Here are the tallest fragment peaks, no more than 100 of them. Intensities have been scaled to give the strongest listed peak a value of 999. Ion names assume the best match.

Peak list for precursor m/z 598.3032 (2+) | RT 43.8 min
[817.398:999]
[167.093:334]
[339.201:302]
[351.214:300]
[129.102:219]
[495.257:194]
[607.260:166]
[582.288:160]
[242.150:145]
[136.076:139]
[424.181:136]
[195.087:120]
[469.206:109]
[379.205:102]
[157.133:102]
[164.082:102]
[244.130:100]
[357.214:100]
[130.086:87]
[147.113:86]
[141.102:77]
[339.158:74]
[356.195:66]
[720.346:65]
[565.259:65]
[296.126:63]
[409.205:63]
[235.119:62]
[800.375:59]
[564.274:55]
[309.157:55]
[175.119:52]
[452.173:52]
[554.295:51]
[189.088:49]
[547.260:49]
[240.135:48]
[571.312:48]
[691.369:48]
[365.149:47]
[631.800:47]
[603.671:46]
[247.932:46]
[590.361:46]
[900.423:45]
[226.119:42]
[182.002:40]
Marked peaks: a2 at 157.133 | y1 at 175.119 | b3 at 242.150 | internal PIGA at 339.201 | a4 at 351.214 | b4 at 379.205 | y8++ at 409.205 | y6 at 607.260 | y7 at 720.346 | y8-NH3 at 800.375 | y8 at 817.398
Proposed peptides:
1) AIGHPIGASGC[Carbamidomethyl]R (high)
PTMs: carbamidomethylation on C11
Elemental formula: C49H82N18O15S
Bond coverage: 5 of 11
Protein match: Acetyl-CoA acetyltransferase (Acetoacetyl-CoA thiolase) (phaA, Q1LNN6)
Protein's organism: Cupriavidus metallidurans
Cleavage: one end was not made by the enzyme
Stretches of unproven order: A1-G3, G7-C11

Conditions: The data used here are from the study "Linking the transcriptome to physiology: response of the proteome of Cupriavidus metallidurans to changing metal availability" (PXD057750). This sample is of Cupriavidus metallidurans CH34 origin. Recorded for this sample: medium: Tris-buffered mineral salt medium with sodium gluconate. Digested with trypsin. Run on Orbitrap Exploris 480, fragmented with HCD.